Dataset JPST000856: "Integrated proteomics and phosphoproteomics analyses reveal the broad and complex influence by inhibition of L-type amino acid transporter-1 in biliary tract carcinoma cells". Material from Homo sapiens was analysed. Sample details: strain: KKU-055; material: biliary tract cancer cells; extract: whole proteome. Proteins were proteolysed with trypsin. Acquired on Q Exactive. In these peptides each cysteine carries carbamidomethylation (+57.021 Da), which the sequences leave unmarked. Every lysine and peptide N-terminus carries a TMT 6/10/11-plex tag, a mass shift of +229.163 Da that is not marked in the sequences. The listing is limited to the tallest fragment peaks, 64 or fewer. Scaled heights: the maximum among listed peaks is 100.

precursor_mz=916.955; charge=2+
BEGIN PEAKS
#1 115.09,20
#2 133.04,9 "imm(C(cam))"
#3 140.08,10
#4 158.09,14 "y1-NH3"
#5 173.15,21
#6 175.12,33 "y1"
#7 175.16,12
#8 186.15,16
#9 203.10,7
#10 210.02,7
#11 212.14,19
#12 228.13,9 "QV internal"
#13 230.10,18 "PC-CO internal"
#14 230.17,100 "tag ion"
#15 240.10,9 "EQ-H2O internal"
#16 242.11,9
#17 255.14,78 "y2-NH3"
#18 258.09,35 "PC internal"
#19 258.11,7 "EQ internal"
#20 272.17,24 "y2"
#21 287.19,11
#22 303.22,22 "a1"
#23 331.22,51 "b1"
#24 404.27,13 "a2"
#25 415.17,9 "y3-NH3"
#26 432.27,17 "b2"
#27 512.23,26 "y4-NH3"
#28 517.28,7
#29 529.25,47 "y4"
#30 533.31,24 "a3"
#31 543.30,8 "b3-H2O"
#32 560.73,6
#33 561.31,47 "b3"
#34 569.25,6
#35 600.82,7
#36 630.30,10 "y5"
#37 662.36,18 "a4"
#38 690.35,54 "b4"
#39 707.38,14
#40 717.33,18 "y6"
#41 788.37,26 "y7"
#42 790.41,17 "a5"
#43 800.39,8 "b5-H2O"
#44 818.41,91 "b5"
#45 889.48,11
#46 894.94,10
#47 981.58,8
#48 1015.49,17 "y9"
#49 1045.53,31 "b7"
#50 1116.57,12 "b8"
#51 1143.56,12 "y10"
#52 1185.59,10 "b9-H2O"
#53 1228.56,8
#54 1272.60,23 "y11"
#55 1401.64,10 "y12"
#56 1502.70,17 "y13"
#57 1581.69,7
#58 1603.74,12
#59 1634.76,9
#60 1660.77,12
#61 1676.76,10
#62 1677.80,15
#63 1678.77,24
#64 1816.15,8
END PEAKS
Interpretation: TTEEQVQASTPCPR
Confidence: 99%
Not ruled out: -
Theoretical neutral mass: 1831.8937 Da
Matched intensity: 76%
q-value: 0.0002